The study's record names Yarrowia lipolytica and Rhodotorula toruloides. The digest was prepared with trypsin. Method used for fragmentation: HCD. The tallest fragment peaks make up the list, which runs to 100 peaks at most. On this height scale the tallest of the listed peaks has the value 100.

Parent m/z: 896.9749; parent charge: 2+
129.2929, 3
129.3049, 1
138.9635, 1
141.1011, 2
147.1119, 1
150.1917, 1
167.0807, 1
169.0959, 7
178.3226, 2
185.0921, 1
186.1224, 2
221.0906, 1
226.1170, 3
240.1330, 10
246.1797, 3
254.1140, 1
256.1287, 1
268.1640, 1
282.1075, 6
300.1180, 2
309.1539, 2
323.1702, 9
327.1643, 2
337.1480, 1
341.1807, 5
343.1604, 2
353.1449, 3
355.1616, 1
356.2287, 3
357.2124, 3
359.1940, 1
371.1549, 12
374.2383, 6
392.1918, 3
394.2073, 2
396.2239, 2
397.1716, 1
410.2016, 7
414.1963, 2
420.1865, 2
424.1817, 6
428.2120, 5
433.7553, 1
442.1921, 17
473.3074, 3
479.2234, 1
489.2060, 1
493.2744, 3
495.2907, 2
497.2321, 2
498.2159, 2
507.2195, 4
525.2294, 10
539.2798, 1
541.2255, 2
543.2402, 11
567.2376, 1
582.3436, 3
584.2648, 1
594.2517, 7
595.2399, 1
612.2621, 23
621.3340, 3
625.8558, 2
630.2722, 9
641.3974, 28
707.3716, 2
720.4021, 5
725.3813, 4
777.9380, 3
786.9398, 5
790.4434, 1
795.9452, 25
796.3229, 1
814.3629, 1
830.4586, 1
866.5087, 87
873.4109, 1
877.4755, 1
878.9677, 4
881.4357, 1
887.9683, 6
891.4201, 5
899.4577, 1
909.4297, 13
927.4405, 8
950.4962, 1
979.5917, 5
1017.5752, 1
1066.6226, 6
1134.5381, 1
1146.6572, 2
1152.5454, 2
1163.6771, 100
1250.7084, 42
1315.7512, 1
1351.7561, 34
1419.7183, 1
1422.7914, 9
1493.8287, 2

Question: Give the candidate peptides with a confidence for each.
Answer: DSPAATSPSIPQPAVQVK
Certainty: 0.99
Other candidates: none close

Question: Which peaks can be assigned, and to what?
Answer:
m/z 147.1119: y1
m/z 246.1797: y2
m/z 374.2383: y3
m/z 473.3074: y4
m/z 641.3974: y6
m/z 866.5087: y8
m/z 979.5917: y9
m/z 1066.6226: y10
m/z 1163.6771: y11
m/z 582.3436: y11²⁺
m/z 1250.7084: y12
m/z 625.8558: y12²⁺
m/z 1351.7561: y13
m/z 1422.7914: y14
m/z 1493.8287: y15
m/z 795.9452: y16²⁺
m/z 300.1180: b3
m/z 371.1549: b4
m/z 442.1921: b5
m/z 543.2402: b6
m/z 630.2722: b7
m/z 814.3629: b9
m/z 927.4405: b10
m/z 1152.5454: b12
m/z 1419.7183: b15
m/z 356.2287: y3-H2O
m/z 357.2124: y3-NH3
m/z 1146.6572: y11-NH3
m/z 786.9398: y16-H2O²⁺
m/z 830.4586: y17-H2O²⁺
m/z 282.1075: b3-H2O
m/z 353.1449: b4-H2O
m/z 424.1817: b5-H2O
m/z 525.2294: b6-H2O
m/z 612.2621: b7-H2O
m/z 909.4297: b10-H2O
m/z 1134.5381: b12-H2O
m/z 343.1604: a4
m/z 414.1963: a5
m/z 887.9683: precursor-H2O²⁺
m/z 141.1011: internal-PA-CO
m/z 167.0807: internal-SP-H2O
m/z 169.0959: internal-PA
m/z 185.0921: internal-SP
m/z 226.1170: internal-PQ
m/z 240.1330: internal-PAA
m/z 256.1287: internal-SPA
m/z 268.1640: internal-PAV
m/z 323.1702: internal-PQP
m/z 327.1643: internal-SPAA
m/z 341.1807: internal-PAAT
m/z 394.2073: internal-PQPA
m/z 396.2239: internal-QPAV
m/z 428.2120: internal-PAATS
m/z 493.2744: internal-PQPAV
m/z 495.2907: internal-PAVQV
m/z 621.3340: internal-PQPAVQ

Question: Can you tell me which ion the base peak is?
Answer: The peak at m/z 1163.6771 belongs to y11, i.e. the last 11 residues (PSIPQPAVQVK), charge 1+.